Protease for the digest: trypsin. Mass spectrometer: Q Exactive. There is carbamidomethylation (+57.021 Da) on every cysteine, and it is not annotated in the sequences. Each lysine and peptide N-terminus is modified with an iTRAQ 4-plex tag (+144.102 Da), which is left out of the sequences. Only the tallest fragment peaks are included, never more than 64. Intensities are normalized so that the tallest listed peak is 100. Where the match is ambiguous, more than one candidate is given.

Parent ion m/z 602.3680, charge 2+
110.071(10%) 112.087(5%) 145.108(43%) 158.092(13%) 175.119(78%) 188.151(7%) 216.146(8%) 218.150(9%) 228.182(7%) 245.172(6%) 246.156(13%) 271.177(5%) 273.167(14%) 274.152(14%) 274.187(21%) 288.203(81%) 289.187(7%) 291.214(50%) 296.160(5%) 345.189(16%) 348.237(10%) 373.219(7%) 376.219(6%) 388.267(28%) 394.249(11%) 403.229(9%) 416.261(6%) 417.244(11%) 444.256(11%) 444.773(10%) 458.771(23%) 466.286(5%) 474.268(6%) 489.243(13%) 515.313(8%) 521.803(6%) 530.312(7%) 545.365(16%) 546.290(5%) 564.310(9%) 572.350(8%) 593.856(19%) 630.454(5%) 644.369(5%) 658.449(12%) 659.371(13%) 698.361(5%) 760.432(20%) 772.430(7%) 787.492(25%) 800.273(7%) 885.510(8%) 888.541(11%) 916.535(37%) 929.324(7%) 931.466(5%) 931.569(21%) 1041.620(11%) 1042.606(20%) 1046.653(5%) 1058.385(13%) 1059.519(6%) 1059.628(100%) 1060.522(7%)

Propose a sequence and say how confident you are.
- QKLEELR (prob. 95%)

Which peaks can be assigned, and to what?
- y2+, 288.20
- y1+, 175.12
- tag ion, 145.11
- b5+, 916.54
- b4+, 787.49
- b5++, 458.77
- y6+, 931.57
- precursor-NH3++, 593.86
- b2+, 545.37
- b1+, 273.17
- y1-NH3+, 158.09
- y5+, 659.37
- b3+, 658.45
- a5+, 888.54
- y3+, 417.24
- b4++, 394.25
- b6++, 515.31
- a1+, 245.17
- y2-NH3+, 271.18
- y4+, 546.29
- y6++, 466.29
- a3+, 630.45
- internal KLEE, 644.37
- imm. R-NH3, 112.09

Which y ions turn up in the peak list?
y1, y2, y3, y4, y5 and y6.